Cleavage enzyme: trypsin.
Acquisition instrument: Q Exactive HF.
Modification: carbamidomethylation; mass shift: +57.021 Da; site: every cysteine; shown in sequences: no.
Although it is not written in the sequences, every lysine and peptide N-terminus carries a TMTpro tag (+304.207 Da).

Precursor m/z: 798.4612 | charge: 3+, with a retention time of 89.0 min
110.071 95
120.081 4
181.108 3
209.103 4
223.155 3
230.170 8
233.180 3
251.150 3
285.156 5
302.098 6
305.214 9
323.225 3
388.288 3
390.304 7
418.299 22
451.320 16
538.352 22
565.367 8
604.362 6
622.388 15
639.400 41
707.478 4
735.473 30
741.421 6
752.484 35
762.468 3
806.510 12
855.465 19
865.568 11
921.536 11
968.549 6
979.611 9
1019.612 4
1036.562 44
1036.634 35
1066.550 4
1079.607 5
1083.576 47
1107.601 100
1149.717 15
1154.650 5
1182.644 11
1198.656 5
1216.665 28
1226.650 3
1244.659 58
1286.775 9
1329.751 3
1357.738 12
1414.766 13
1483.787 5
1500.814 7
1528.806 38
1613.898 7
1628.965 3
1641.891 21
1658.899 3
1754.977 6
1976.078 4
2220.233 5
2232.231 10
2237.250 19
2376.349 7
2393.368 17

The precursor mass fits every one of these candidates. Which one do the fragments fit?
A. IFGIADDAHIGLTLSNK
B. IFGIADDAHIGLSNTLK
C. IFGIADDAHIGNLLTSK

Which one? C, IFGIADDAHIGNLLTSK. b and y ions that find a matching peak: 18 for A, 18 for B and 25 for C.

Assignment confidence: 0.99
Assigned peaks: b8 = 1107.60, H immonium = 110.07, b9 = 1244.66, b7 = 1036.56, y3 = 639.40, b12 = 1528.81, y7 = 1036.63, y4 = 752.48, b4 = 735.47, a9 = 1216.67, b1 = 418.30, y2 = 538.35, b13 = 1641.89, parent = 2393.37, y1 = 451.32, b3 = 622.39, y8 = 1149.72, b11 = 1414.77, b5 = 806.51, b10 = 1357.74, b6 = 921.54, y5 = 865.57, y9 = 1286.78, tag ion = 305.21, y6 = 979.61, b2 = 565.37, a13 = 1613.90, a1 = 390.30, a12 = 1500.81, ADD internal = 302.10, b14 = 1754.98, a8 = 1079.61, IGN internal = 285.16, a4 = 707.48, AH internal = 209.10, y16 = 1976.08, F immonium = 120.08, y7-NH3 = 1019.61, a10 = 1329.75, b9-H2O = 1226.65, HI-CO internal = 223.16, HI internal = 251.15, AH-CO internal = 181.11, y13 = 1658.90